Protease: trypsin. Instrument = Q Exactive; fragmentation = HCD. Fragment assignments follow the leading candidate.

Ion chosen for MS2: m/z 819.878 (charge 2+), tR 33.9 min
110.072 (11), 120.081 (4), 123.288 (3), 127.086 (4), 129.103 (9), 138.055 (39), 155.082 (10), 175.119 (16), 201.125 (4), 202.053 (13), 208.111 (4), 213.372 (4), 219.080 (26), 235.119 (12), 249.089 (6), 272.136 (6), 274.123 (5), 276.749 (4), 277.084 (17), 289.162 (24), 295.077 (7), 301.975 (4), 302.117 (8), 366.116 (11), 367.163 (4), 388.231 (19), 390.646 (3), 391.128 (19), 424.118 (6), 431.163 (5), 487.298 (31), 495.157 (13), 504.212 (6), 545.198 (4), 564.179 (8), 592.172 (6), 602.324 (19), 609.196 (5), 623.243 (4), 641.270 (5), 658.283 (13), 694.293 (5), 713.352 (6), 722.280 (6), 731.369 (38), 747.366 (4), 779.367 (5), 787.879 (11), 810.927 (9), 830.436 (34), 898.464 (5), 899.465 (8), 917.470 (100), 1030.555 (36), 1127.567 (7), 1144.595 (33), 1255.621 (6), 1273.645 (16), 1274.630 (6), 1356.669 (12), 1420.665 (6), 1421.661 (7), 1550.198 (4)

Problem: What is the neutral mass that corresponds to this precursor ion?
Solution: Computed: 1637.741 Da. Method: (m/z − 1.00728) × 2.

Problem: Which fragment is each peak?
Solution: 175.119 y1 +R | 289.162 y2 +N | 388.231 y3 +V | 487.298 y4 +V | 602.324 y5 +D | 731.369 y6 +E | 830.436 y7 +V | 917.470 y8 +S | 1030.555 y9 +L | 1144.595 y10 +N | 1273.645 y11 +E | 1420.665 y12 +M(+15.99) | 219.080 b2 +AM(+15.99) | 366.116 b3 +M(+15.99) | 495.157 b4 +E | 609.196 b5 +N | 722.280 b6 +L | 272.136 y2-NH3 | 713.352 y6-H2O | 899.465 y8-H2O | 1127.567 y10-NH3 | 1255.621 y11-H2O | 1356.669 y12-CH4SO | 155.082 b2-CH4SO | 302.117 b3-CH4SO | 431.163 b4-CH4SO | 545.198 b5-CH4SO | 592.172 b5-NH3 | 658.283 b6-CH4SO | 694.293 a6 | 787.879 parent-CH4SO++ | 201.125 internal LS | 249.089 internal M(+15.99)E-CO | 277.084 internal M(+15.99)E | 295.077 internal M(+15.99)M(+15.99) | 391.128 internal M(+15.99)EN | 424.118 internal M(+15.99)M(+15.99)E | 504.212 internal M(+15.99)ENL | 1421.661 y12 isotope

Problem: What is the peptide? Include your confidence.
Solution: AM(+15.99)M(+15.99)ENLSVEDVVNR - confident